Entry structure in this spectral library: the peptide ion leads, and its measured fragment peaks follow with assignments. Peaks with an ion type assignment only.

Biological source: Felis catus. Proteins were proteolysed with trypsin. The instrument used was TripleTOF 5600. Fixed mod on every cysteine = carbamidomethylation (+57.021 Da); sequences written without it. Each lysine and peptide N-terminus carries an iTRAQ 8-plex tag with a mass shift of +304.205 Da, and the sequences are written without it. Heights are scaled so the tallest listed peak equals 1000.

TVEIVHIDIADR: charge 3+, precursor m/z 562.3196
175.121; 461 "y1"
229.121; 110 "y4-NH3++"
273.118; 96 "y2-NH3"
344.160; 127 "y3-NH3"
406.260; 222 "b1"
474.265; 453 "y4"
487.313; 90 "b2-H2O"
505.331; 170 "b2"
589.293; 342 "y5"
606.384; 65 "a3"
634.362; 1000 "b3"
702.380; 340 "y6"
747.443; 478 "b4"
839.444; 72 "y7"
846.525; 109 "b5"
Probability: 99%

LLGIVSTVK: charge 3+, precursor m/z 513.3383
201.121; 47 "internal TV"
390.302; 145 "a1"
418.294; 653 "b1"
451.313; 629 "y1"
531.381; 263 "b2"
550.378; 195 "y2"
560.406; 19 "a3"
588.393; 1000 "b3"
633.409; 21 "y3-H2O"
651.443; 43 "y3"
673.488; 93 "a4"
701.482; 319 "b4"
720.442; 18 "y4-H2O"
738.448; 125 "y4"
800.539; 45 "b5"
837.525; 31 "y5"
869.567; 48 "b6-H2O"
Probability: 99%